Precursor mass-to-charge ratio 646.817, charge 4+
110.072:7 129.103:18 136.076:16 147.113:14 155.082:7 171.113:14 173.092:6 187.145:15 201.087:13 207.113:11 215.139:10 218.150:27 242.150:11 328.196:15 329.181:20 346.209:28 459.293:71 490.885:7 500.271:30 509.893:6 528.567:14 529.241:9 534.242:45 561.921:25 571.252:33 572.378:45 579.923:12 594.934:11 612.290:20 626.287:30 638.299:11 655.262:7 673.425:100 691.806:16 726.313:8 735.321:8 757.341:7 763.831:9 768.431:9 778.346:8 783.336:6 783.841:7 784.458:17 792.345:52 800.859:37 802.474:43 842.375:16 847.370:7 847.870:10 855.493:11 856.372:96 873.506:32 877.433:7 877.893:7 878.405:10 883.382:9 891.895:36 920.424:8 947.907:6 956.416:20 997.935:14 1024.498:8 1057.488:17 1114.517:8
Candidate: PTSERWYHGHMSGGQAETLLQAK - very high
Share of listed intensity explained: 76%; Backbone bonds with an ion: 16 of 22; From protein: Tyrosine-protein phosphatase non-receptor type 6 (PTPN6, P29350); Species: Homo sapiens; Precursor neutral mass: 2583.239 Da
Peaks accounted for: 147.113 -> y1; 218.150 -> y2; 346.209 -> y3; 459.293 -> y4; 572.378 -> y5; 673.425 -> y6; 802.474 -> y7; 873.506 -> y8; 920.424 -> b7; 1057.488 -> b8; 1114.517 -> b9; 626.287 -> b10(2+); 691.806 -> b11(2+); 735.321 -> b12(2+); 763.831 -> b13(2+); 792.345 -> b14(2+); 528.567 -> b14(3+); 856.372 -> b15(2+); 571.252 -> b15(3+); 891.895 -> b16(2+); 594.934 -> b16(3+); 956.416 -> b17(2+); 129.103 -> y1-H2O; 328.196 -> y3-H2O; 329.181 -> y3-NH3; 784.458 -> y7-H2O; 855.493 -> y8-H2O; 726.313 -> b12-H2O(2+); 783.336 -> b14-H2O(2+); 847.370 -> b15-H2O(2+); 847.870 -> b15-NH3(2+); 883.382 -> b16-NH3(2+); 947.907 -> b17-NH3(2+); 997.935 -> b18-H2O(2+); 171.113 -> a2; 173.092 -> internal AE-CO; 187.145 -> internal TL-CO; 201.087 -> internal AE; 215.139 -> internal TL; 242.150 -> internal LQ; 110.072 -> immonium H; 136.076 -> immonium Y; 783.841 -> b14-H2O(2+) iso1

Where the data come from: Taxon: Homo sapiens. Peptides were fragmented with HCD.